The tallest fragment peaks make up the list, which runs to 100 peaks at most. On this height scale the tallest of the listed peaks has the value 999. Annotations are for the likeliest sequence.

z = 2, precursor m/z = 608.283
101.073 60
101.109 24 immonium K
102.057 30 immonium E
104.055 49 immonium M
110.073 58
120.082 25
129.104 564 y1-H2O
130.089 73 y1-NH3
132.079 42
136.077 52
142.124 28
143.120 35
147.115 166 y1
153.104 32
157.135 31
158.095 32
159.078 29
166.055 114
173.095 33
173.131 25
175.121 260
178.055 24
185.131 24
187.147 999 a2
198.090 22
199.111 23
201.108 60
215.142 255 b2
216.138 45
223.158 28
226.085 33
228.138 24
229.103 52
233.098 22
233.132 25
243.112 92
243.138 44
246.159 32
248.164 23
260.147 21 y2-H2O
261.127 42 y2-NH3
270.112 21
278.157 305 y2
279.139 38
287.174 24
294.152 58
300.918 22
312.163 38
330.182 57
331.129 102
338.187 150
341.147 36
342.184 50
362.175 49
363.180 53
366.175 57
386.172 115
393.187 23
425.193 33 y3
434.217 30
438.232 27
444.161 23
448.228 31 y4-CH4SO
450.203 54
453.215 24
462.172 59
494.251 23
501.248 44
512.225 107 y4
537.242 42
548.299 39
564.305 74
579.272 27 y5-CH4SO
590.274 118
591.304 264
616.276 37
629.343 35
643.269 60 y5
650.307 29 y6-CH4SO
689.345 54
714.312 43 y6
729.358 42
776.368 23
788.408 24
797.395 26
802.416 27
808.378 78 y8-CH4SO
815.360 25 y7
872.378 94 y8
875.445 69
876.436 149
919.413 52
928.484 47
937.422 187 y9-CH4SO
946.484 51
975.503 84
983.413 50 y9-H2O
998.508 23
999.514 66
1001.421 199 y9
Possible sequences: {"TIEGTAMSM[Oxidation]MK": 0.80, "TIEGTAMSMM[Oxidation]K": 0.15}
The doubt is over which residue is modified.
Precursor neutral mass: 1214.551 Da

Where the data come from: The peptides result from digestion with trypsin. Instrument = Q Exactive HF-X; fragmentation = HCD.